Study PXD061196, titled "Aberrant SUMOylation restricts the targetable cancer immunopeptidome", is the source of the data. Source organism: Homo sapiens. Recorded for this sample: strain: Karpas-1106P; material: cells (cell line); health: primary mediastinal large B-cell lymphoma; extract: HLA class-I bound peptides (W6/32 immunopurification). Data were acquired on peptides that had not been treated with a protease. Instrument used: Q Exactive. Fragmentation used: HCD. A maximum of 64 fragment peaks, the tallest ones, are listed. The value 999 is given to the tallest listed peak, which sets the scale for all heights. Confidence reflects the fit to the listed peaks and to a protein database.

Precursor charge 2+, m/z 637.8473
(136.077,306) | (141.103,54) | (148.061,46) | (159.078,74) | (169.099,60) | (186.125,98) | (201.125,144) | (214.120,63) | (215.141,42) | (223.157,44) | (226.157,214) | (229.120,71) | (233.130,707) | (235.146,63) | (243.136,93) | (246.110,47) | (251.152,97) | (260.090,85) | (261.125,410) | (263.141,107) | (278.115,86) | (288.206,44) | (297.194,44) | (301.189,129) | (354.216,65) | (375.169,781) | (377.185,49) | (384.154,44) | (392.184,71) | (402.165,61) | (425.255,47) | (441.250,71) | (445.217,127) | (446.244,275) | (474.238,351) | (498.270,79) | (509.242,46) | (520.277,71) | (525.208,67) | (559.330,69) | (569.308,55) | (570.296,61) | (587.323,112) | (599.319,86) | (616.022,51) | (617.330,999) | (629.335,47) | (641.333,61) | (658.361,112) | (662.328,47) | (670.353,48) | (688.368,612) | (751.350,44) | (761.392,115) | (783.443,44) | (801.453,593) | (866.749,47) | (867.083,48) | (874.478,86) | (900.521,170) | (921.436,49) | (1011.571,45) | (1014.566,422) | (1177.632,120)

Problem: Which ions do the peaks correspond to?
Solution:
| m/z | ion |
|---|---|
| 392.184 | y5 |
| 520.277 | y6 |
| 617.330 | y7 |
| 688.368 | y8 |
| 801.453 | y9 |
| 900.521 | y10 |
| 1014.566 | y11 |
| 1177.632 | y12 |
| 261.125 | b2 |
| 375.169 | b3 |
| 474.238 | b4 |
| 587.323 | b5 |
| 658.361 | b6 |
| 1011.571 | b10 |
| 159.078 | y2-H2O |
| 246.110 | y3-H2O |
| 599.319 | y7-H2O |
| 670.353 | y8-H2O |
| 783.443 | y9-H2O |
| 569.308 | b5-H2O |
| 570.296 | b5-NH3 |
| 641.333 | b6-NH3 |
| 233.130 | a2 |
| 446.244 | a4 |
| 559.330 | a5 |
| 629.335 | p-NH3 2+ |
| 141.103 | internal-AP-CO |
| 169.099 | internal-AP |
| 186.125 | internal-KG |
| 214.120 | internal-NV |
| 226.157 | internal-PK |
| 278.115 | internal-YN |
| 297.194 | internal-APK |
| 354.216 | internal-APKG |
| 377.185 | internal-YNV |
| 441.250 | internal-PKGAS |
| 498.270 | internal-PKGASG |
| 136.077 | immonium Y |

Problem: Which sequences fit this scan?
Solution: PYNVLAPKGASGT (99%)

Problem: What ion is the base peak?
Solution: The peak at m/z 617.330 is the ion y7, which here means the last 7 residues (PKGASGT), charge 1+.